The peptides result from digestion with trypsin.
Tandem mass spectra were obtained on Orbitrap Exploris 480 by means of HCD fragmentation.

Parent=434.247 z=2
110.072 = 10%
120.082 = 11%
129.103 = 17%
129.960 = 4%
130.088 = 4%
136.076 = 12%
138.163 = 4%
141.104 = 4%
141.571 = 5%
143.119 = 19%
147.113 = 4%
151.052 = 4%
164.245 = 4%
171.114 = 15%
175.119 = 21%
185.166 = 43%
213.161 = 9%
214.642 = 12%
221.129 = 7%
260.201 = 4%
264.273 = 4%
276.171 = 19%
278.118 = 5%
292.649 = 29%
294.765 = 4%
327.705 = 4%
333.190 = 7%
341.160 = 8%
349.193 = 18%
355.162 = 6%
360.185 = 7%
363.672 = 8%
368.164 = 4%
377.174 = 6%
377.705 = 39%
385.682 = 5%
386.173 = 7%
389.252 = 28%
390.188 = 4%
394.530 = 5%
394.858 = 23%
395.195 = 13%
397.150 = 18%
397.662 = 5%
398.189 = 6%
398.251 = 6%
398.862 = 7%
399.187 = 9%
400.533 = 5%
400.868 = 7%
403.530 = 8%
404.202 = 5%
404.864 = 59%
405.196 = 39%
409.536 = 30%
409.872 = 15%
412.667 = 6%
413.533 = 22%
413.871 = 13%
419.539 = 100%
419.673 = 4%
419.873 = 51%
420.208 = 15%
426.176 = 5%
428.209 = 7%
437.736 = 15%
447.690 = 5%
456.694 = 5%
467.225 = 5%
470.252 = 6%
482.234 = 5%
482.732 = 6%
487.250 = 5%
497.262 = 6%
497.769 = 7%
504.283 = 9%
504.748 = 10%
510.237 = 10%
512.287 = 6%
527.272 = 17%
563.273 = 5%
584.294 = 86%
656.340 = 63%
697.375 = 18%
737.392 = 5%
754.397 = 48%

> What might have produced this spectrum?
IGIGGHSAR
Estimated probability: 0.99

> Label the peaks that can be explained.
175.12: y1 +R
333.19: y3 +SA
470.25: y4 +H
527.27: y5 +G
584.29: y6 +G
292.65: y6(2+)
697.38: y7 +I
349.19: y7(2+)
754.40: y8 +G
377.71: y8(2+)
171.11: b2 +IG
510.24: y5-NH3
143.12: a2
110.07: imm. H

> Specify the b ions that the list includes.
b2.

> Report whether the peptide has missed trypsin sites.
None were missed.

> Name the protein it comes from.
Geranylgeranyl reductase (C3Y92_01515, A0A4P6HLP4, Solidesulfovibrio carbinolicus), residues 226 to 234.